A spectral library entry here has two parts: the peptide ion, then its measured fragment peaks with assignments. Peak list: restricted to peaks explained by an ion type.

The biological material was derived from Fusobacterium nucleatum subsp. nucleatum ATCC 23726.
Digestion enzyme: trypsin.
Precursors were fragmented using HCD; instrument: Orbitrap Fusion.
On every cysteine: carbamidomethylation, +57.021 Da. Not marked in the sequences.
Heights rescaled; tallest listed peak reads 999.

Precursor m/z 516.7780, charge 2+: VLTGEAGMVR
  (102.055,250) immonium E
  (175.119,240) y1
  (185.165,625) a2
  (213.160,215) b2
  (240.099,51) GEA-H2O internal
  (257.162,54) y2-NH3
  (258.109,108) GEA internal
  (270.109,32) TGE-H2O internal
  (274.188,49) y2
  (288.120,54) TGE internal
  (371.230,74) b4
  (405.226,51) y3
  (458.240,44) y9-H2O++
  (462.251,174) y4
  (533.288,355) y5
  (662.331,99) y6
  (719.352,390) y7
  (820.400,999) y8
  (915.476,33) y9-H2O
  (933.483,110) y9
Conf.: 99%

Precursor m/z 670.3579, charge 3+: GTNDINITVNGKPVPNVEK
  (159.076,171) b2
  (255.109,72) b3-H2O
  (258.145,129) y2-H2O
  (276.156,131) y2
  (294.181,43) PVP internal
  (311.172,321) VPN internal
  (315.167,44) TVN internal
  (329.183,91) NIT internal
  (331.125,68) TND internal
  (343.162,265) NDI internal
  (370.136,115) b4-H2O
  (371.120,60) b4-NH3
  (375.224,78) y3
  (388.147,210) b4
  (410.240,66) VPNV internal
  (440.214,136) PNVE internal
  (483.220,38) b5-H2O
  (489.268,47) y4
  (507.293,65) PVPNV internal
  (568.309,51) y5-H2O
  (569.298,49) y5-NH3
  (586.320,999) y5
  (641.362,58) y12++
  (685.387,40) y6
  (754.926,48) y14++
  (782.441,762) y7
  (910.536,51) y8
  (967.556,222) y9
  (1064.574,75) y10-NH3
  (1081.597,99) y10
  (1163.641,39) y11-NH3
  (1180.665,55) y11
  (1264.687,48) y12-NH3
  (1281.714,83) y12
Conf.: 99%

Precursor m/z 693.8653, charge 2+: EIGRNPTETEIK
  (129.102,362) y1-H2O
  (130.086,336) y1-NH3
  (147.113,576) y1
  (171.113,25) IG internal
  (203.103,27) TE-CO internal
  (213.087,61) TE-H2O internal
  (215.139,309) a2
  (225.124,45) b2-H2O
  (231.098,116) TE internal
  (242.187,76) y2-H2O
  (243.134,51) b2
  (260.197,483) y2
  (328.152,22) PTE internal
  (371.230,104) y3-H2O
  (375.700,50) b7-H2O++
  (389.240,39) y3
  (438.247,39) b4-H2O
  (440.221,31) b8-H2O++
  (449.225,38) b8++
  (456.258,115) b4
  (473.228,25) ETEI internal
  (490.288,134) y4
  (490.745,84) b9-H2O++
  (499.750,67) b9++
  (542.306,46) a5
  (552.291,115) b5-H2O
  (555.266,39) b10-H2O++
  (558.242,38) PTETE internal
  (564.272,27) b10++
  (570.301,160) b5
  (619.331,26) y5
  (629.348,52) y11++
  (684.862,100) parent-H2O++
  (685.362,120) parent-H2O++ iso1
  (740.407,36) a7
  (750.392,90) b7-H2O
  (768.403,95) b7
  (817.431,79) y7
  (869.450,98) a8
  (879.433,92) b8-H2O
  (897.445,313) b8
  (931.476,26) y8
  (970.496,63) a9
  (980.481,133) b9-H2O
  (998.493,216) b9
  (1099.540,407) a10
  (1109.525,160) b10-H2O
  (1127.536,999) b10
  (1144.597,46) y10
  (1212.624,115) a11
  (1240.618,113) b11
Conf.: 99%

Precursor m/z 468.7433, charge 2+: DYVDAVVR
  (112.087,16) immonium R-NH3
  (136.076,774) immonium Y
  (143.118,36) AV-CO internal
  (158.093,39) y1-NH3
  (159.077,20) DA-CO internal
  (171.113,67) AV internal
  (175.119,240) y1
  (187.072,31) DA internal
  (187.108,17) VD-CO internal
  (199.144,14) VV internal
  (215.103,45) VD internal
  (251.103,999) a2
  (257.161,123) y2-NH3
  (261.088,42) b2-H2O
  (270.182,12) AVV internal
  (274.188,42) y2
  (279.098,127) b2
  (286.140,167) VDA internal
  (356.230,24) y3-NH3
  (373.257,44) y3
  (385.209,50) VDAV internal
  (444.294,399) y4
  (542.294,22) y5-NH3
  (559.321,436) y5
  (658.390,326) y6
Conf.: 99%

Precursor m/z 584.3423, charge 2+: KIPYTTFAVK
  (120.081,25) immonium F
  (129.102,999) y1-H2O
  (130.086,77) y1-NH3
  (136.076,46) immonium Y
  (147.113,118) y1
  (214.192,21) a2
  (224.176,62) b2-H2O
  (225.160,18) b2-NH3
  (242.187,59) b2
  (246.182,37) y2
  (317.219,34) y3
  (320.161,36) TFA internal
  (332.161,28) TTF-H2O internal
  (344.161,69) PYT-H2O internal
  (350.173,14) TTF internal
  (362.172,71) PYT internal
  (419.230,18) TFAV internal
  (421.209,51) TTFA internal
  (454.749,25) y8-H2O++
  (463.220,33) PYTT internal
  (463.754,67) y8++
  (464.288,55) y4
  (565.337,50) y5
  (610.289,45) PYTTF internal
  (666.384,138) y6
  (681.326,100) PYTTFA internal
  (829.448,116) y7
  (926.500,296) y8
Conf.: 99%